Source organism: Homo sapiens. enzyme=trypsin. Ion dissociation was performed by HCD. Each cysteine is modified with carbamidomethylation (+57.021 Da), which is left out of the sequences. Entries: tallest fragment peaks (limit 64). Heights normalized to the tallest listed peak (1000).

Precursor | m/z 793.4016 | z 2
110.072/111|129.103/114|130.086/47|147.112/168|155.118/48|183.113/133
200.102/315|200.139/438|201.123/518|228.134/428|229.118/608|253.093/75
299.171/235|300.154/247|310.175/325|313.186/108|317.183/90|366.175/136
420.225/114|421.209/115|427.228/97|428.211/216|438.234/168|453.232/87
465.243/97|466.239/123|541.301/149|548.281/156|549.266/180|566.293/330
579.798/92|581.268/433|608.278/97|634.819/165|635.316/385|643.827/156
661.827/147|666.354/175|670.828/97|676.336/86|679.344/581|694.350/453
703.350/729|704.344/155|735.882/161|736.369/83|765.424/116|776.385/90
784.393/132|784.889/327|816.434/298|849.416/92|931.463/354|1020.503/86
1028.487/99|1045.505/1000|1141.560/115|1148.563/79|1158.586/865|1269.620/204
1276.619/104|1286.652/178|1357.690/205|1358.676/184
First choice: N(deam)LAQLNDIHQQYK - 0.99
Elemental formula: C69H108N20O23; Calculated mass: 1584.7896 Da; Mass error: -0.6 ppm; Intensity explained: 80%; Bond coverage: 12 of 12; Organism: Homo sapiens
Explained peaks: 110.072 [immonium H], 129.103 [y1-H2O], 130.086 [y1-NH3], 147.112 [y1], 200.102 [int. AQ], 200.139 [int. LN-CO], 201.123 [a2], 228.134 [int. LN], 229.118 [b2], 300.154 [b3], 310.175 [y2], 313.186 [int. LAQ], 366.175 [int. DIH], 420.225 [y3-H2O], 421.209 [y3-NH3], 427.228 [int. AQLN], 428.211 [b4], 438.234 [y3], 466.239 [y7^2], 541.301 [b5], 548.281 [y4-H2O], 549.266 [y4-NH3], 566.293 [y4], 579.798 [y9^2], 634.819 [y10-H2O^2], 635.316 [y10-NH3^2], 643.827 [y10^2], 670.828 [y11-NH3^2], 679.344 [y11^2], 703.350 [y5], 735.882 [y12^2], 784.393 [prec-H2O^2], 784.889 [prec-NH3^2], 816.434 [y6], 931.463 [y7], 1020.503 [b9], 1028.487 [y8-NH3], 1045.505 [y8], 1141.560 [y9-NH3], 1148.563 [b10], 1158.586 [y9], 1269.620 [y10-NH3], 1276.619 [b11], 1286.652 [y10], 1357.690 [y11]